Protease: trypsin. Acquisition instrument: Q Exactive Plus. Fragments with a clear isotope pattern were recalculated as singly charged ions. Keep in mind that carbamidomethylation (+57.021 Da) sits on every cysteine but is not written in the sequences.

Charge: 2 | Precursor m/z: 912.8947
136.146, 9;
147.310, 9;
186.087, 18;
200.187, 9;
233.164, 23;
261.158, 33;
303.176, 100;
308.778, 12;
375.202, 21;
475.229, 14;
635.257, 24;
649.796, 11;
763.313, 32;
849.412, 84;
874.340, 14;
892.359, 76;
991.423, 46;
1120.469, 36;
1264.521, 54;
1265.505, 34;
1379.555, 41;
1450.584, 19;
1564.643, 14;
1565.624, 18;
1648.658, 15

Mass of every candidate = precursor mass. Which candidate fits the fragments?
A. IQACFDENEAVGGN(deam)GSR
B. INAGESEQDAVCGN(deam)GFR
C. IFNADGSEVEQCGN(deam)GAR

Candidate C, IFNADGSEVEQCGN(deam)GAR.

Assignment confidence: secure
Marked peaks: 186.087 (internal-NA); 233.164 (a2); 261.158 (b2); 303.176 (y3); 375.202 (b3); 475.229 (y5); 635.257 (y6); 763.313 (y7); 874.340 (y8-H2O); 892.359 (y8); 991.423 (y9); 1120.469 (y10); 1264.521 (y12); 1379.555 (y13); 1450.584 (y14); 1564.643 (y15)